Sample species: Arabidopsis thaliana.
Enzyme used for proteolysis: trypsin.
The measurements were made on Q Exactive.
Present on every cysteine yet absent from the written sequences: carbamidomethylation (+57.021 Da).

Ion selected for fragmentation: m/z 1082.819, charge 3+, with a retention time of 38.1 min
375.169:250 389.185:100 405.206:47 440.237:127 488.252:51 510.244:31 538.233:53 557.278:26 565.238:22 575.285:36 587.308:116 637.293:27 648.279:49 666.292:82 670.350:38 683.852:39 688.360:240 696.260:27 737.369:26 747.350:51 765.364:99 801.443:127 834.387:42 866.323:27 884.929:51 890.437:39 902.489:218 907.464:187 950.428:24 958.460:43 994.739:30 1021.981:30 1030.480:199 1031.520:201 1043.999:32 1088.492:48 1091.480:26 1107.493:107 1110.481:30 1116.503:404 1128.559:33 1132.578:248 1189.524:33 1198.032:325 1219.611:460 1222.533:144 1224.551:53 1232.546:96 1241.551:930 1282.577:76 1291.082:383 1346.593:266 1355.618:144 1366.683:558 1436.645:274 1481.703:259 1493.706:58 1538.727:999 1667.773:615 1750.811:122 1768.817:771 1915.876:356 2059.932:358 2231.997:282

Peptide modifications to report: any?
No, none.

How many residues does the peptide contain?
The peptide is 29 residues long.

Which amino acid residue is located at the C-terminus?
Arginine (R).

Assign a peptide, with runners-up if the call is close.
{"TCLYQVSYGDGSFTEGDFSTETLTFHGAR": 0.99}

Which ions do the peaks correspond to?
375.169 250 b3+
389.185 100 none
405.206 47 none
440.237 127 y4+
488.252 51 none
510.244 31 none
538.233 53 b4+
557.278 26 none
565.238 22 none
575.285 36 none
587.308 116 y5+
637.293 27 none
648.279 49 b5-H2O+
666.292 82 b5+
670.350 38 y6-H2O+
683.852 39 y12++
688.360 240 y6+
696.260 27 none
737.369 26 a6+
747.350 51 b6-H2O+
765.364 99 b6+
801.443 127 y7+
834.387 42 y15++
866.323 27 none
884.929 51 none
890.437 39 none
902.489 218 y8+
907.464 187 none
950.428 24 none
958.460 43 y17++
994.739 30 none
1021.981 30 none
1030.480 199 y19++
1031.520 201 y9+
1043.999 32 none
1088.492 48 none
1091.480 26 none
1107.493 107 y21-H2O++
1110.481 30 none
1116.503 404 y21++
1128.559 33 none
1132.578 248 y10+
1189.524 33 y22-NH3++
1198.032 325 y22++
1219.611 460 y11+
1222.533 144 none
1224.551 53 none
1232.546 96 y23-H2O++
1241.551 930 y23++
1282.577 76 y24-NH3++
1291.082 383 y24++
1346.593 266 y25-NH3++
1355.618 144 none
1366.683 558 y12+
1436.645 274 y26++
1481.703 259 y13+
1493.706 58 none
1538.727 999 y14+
1667.773 615 y15+
1750.811 122 y16-H2O+
1768.817 771 y16+
1915.876 356 y17+
2059.932 358 y19+
2231.997 282 y21+